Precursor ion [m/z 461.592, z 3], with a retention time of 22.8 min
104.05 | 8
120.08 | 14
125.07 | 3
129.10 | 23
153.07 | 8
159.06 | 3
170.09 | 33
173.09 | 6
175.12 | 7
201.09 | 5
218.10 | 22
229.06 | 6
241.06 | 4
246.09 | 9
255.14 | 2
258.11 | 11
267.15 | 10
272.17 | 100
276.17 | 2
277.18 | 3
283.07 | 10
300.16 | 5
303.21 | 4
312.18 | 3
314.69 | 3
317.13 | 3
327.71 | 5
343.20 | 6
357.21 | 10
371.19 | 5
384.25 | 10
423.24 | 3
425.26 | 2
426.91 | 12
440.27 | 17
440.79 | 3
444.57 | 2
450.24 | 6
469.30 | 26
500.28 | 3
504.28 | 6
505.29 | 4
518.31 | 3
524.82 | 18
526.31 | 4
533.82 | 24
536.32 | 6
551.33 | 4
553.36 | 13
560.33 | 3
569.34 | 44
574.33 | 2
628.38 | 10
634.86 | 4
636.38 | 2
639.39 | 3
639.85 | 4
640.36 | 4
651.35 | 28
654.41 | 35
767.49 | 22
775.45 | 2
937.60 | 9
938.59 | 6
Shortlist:
- NMAEGLLTLHRK - high
Mods: none
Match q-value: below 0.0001
Protein: Serine/threonine protein kinase (Amuc_0196, B2UM91)
Location: 124-135
Taxon: Akkermansia muciniphila
Observed mass: 1381.754 Da
Residues the ladder does not order: R11-K12
Matched peaks: 104.05 immonium M | 129.10 y1-H2O | 173.09 int. AE-CO | 201.09 int. AE | 218.10 a2 | 229.06 b2-NH3 | 246.09 b2 | 258.11 int. AEG | 277.18 y4^2 | 300.16 int. EGL | 303.21 y2 | 317.13 b3 | 327.71 y5^2 | 371.19 int. AEGL | 384.25 y6^2 | 423.24 y3-NH3 | 440.27 y3 | 440.79 y7^2 | 469.30 y8^2 | 524.82 y9-H2O^2 | 533.82 y9^2 | 553.36 y4 | 560.33 y10-H2O^2 | 569.34 y10^2 | 634.86 y11^2 | 654.41 y5 | 767.49 y6 | 937.60 y8
Looks chimeric with: FFKLDPR (2+, m/z 461.76): 175.12 y1 | 272.17 y2 | 500.28 y4 | 536.32 b4 | 628.38 y5 | 651.35 b5 | 775.45 y6

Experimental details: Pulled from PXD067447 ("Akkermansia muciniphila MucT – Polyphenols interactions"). The origin of the sample is Akkermansia muciniphila ATCC BAA-835. Recorded for this sample: strain: MucT (ATCC BAA-835); material: cells; medium: basal medium; treatment: vehicle control; time: 12 h. Proteolysis: trypsin. MS instrument: Orbitrap Exploris 480 | fragmentation: HCD.